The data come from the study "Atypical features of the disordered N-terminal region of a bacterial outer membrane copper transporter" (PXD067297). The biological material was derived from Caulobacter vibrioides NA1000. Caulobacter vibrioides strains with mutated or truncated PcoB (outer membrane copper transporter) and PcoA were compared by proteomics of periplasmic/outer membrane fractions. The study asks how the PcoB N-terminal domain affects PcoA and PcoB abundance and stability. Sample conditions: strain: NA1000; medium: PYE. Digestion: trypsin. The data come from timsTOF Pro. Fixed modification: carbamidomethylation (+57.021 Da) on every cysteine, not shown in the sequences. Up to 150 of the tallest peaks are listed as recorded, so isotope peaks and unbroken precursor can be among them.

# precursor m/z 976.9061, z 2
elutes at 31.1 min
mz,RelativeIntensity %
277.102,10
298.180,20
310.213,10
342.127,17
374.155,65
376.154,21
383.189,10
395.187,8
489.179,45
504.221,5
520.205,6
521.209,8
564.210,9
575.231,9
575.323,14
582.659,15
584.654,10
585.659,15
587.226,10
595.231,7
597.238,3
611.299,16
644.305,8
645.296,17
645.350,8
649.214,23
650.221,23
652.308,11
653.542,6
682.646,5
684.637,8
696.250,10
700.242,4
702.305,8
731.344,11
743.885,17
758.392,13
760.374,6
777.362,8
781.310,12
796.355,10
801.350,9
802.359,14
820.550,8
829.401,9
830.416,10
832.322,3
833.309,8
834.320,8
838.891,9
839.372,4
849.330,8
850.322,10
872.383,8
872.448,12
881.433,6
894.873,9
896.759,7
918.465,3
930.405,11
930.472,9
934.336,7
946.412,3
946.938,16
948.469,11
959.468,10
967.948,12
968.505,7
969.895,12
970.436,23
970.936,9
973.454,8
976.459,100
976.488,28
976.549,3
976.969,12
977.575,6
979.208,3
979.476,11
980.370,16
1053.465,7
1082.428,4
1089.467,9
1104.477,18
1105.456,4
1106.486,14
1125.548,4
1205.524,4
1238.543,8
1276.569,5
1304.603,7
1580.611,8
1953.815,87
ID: GGYHGDTLATMTVCDPEE, 99%
Monoisotopic mass: 1951.7928 Da
Bonds covered: 10 of 17
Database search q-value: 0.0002
Source protein: Adenosylmethionine-8-amino-7-oxononanoate aminotransferase (bioA, A0A0H3C742)
Location: 144-161
Species: Caulobacter vibrioides
Measured neutral mass: 1951.798 Da
Peak annotations:
y2: 277.102
int. DPE: 342.127
y3: 374.155
y4: 489.179
b6: 587.226
y5: 649.214
b15-H2O++: 781.310
b8: 801.350
y7: 849.330
b9: 872.383
b10: 973.454
y8: 980.370
b11: 1104.477
b12: 1205.524
b13: 1304.603